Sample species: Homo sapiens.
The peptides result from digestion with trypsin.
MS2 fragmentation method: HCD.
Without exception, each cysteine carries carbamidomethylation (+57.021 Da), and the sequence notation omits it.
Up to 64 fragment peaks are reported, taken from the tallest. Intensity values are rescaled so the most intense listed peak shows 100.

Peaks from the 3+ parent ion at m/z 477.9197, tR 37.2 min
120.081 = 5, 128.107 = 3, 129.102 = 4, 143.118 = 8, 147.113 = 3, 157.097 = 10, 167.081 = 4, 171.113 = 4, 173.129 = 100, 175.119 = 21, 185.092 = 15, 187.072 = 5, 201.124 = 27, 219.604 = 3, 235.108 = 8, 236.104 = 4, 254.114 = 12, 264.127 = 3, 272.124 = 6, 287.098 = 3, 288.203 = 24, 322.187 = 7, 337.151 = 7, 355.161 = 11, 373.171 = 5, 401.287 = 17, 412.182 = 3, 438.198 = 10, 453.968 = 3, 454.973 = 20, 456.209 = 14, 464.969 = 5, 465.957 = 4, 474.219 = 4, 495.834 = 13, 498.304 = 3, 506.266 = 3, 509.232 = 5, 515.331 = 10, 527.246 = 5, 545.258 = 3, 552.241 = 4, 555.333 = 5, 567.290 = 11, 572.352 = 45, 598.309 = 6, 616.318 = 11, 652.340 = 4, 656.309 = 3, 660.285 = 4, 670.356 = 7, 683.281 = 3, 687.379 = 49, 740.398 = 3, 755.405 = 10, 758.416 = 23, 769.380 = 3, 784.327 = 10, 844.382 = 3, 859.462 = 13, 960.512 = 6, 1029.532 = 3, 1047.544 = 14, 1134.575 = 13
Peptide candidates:
#1 SLPSSTTADGNILR	99%
Calculated mass: 1430.7365 Da
Mass error: +0.5 ppm
From protein: PABIR family member 1 (PABIR3, Q6P4D5)
Protein positions: 12-25
Observed mass: 1430.737 Da
Fragment assignments:
120.081 = 5 = unassigned, 128.107 = 3 = unassigned, 129.102 = 4 = unassigned, 143.118 = 8 = unassigned, 147.113 = 3 = unassigned, 157.097 = 10 = internal PS-CO, 167.081 = 4 = internal PS-H2O, 171.113 = 4 = unassigned, 173.129 = 100 = a2, 175.119 = 21 = y1, 185.092 = 15 = internal PS, 187.072 = 5 = internal AD, 201.124 = 27 = b2, 219.604 = 3 = unassigned, 235.108 = 8 = unassigned, 236.104 = 4 = unassigned, 254.114 = 12 = internal PSS-H2O, 264.127 = 3 = unassigned, 272.124 = 6 = internal PSS, 287.098 = 3 = internal DGN, 288.203 = 24 = y2, 322.187 = 7 = unassigned, 337.151 = 7 = unassigned, 355.161 = 11 = unassigned, 373.171 = 5 = internal PSST, 401.287 = 17 = y3, 412.182 = 3 = unassigned, 438.198 = 10 = unassigned, 453.968 = 3 = unassigned, 454.973 = 20 = unassigned, 456.209 = 14 = unassigned, 464.969 = 5 = unassigned, 465.957 = 4 = unassigned, 474.219 = 4 = internal PSSTT, 495.834 = 13 = unassigned, 498.304 = 3 = y4-NH3, 506.266 = 3 = unassigned, 509.232 = 5 = unassigned, 515.331 = 10 = y4, 527.246 = 5 = unassigned, 545.258 = 3 = internal PSSTTA, 552.241 = 4 = unassigned, 555.333 = 5 = unassigned, 567.290 = 11 = unassigned, 572.352 = 45 = y5, 598.309 = 6 = unassigned, 616.318 = 11 = y12^2, 652.340 = 4 = unassigned, 656.309 = 3 = unassigned, 660.285 = 4 = unassigned, 670.356 = 7 = y6-NH3, 683.281 = 3 = unassigned, 687.379 = 49 = y6, 740.398 = 3 = y7-H2O, 755.405 = 10 = unassigned, 758.416 = 23 = y7, 769.380 = 3 = unassigned, 784.327 = 10 = unassigned, 844.382 = 3 = unassigned, 859.462 = 13 = y8, 960.512 = 6 = y9, 1029.532 = 3 = y10-H2O, 1047.544 = 14 = y10, 1134.575 = 13 = y11